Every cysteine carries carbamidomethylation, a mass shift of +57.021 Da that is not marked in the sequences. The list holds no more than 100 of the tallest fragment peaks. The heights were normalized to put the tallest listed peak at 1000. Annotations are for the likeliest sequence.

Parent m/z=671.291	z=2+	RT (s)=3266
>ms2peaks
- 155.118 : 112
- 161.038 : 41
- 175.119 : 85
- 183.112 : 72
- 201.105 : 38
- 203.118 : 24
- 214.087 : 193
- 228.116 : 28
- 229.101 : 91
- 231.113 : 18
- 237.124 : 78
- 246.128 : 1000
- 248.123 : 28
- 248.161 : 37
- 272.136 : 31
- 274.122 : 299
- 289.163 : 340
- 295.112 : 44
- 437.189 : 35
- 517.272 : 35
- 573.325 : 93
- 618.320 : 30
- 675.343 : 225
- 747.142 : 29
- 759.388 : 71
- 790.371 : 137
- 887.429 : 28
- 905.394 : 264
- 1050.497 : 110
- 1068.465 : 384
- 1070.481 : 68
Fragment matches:
| m/z | ion |
|---|---|
| 175.119 | y1 |
| 246.128 | a2 |
| 272.136 | y2-NH3 |
| 274.122 | b2 |
| 289.163 | y2 |
| 437.189 | b3 |
| 517.272 | y4 |
| 618.320 | y5 |
| 675.343 | y6 |
| 790.371 | y7 |
| 905.394 | y8 |
| 1068.465 | y9 |
ID: CLYDN(deam)GTLDNR
P(correct): 0.99
Competing matches: none in contention
Monoisotopic mass: 1340.5667 Da; Backbone bonds with an ion: 8 of 10; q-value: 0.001; Neutral mass: 1340.567 Da

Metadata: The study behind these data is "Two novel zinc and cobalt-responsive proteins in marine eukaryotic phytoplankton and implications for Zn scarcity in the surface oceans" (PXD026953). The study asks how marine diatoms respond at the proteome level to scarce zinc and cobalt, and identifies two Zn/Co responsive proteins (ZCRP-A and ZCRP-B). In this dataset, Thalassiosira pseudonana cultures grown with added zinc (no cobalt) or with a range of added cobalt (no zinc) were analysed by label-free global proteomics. Log-phase biomass pooled from duplicate cultures; SDS/HEPES lysis, DTT/iodoacetamide, magnetic bead (SP3-like) cleanup, overnight trypsin digestion; reverse-phase LC-MS/MS on a Q Exactive, technical triplicate injections, spectral counting. The sample: organism: Thalassiosira pseudonana; strain: CCMP1335; material: whole cells; treatment: cobalt added (no zinc); time: log phase; medium: EDTA-buffered trace metal seawater medium. Digested with trypsin. Spectrometer: Q Exactive.